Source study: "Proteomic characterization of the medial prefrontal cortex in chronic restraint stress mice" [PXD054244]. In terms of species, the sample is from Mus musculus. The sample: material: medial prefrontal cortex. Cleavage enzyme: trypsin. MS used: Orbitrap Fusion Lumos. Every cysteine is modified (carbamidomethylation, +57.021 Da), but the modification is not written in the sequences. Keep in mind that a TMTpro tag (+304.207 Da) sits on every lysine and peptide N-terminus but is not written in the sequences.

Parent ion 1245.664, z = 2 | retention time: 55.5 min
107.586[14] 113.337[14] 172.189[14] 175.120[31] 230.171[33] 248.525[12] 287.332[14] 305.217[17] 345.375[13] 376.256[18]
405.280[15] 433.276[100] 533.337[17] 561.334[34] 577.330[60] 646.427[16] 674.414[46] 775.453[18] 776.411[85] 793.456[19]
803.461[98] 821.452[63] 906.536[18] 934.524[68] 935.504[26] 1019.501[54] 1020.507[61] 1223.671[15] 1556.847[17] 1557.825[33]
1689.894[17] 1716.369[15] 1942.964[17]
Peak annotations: b1 (433.28) | b4 (803.46) | y6 (776.41) | y8 13C (1020.51) | y8 (1019.50) | b3 (674.41) | b2 (561.33) | y1 (175.12) | intact tag (305.22) | a2 (533.34) | a3 (646.43) | a1 (405.28)
Proposed peptide: QQLEMPLVLDQDLTQQMR [fairly high]
Modifications: only the fixed ones
Theoretical neutral mass: 2489.2943 Da
Bonds covered: 7 of 17
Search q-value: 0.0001
Measured neutral mass: 2489.313 Da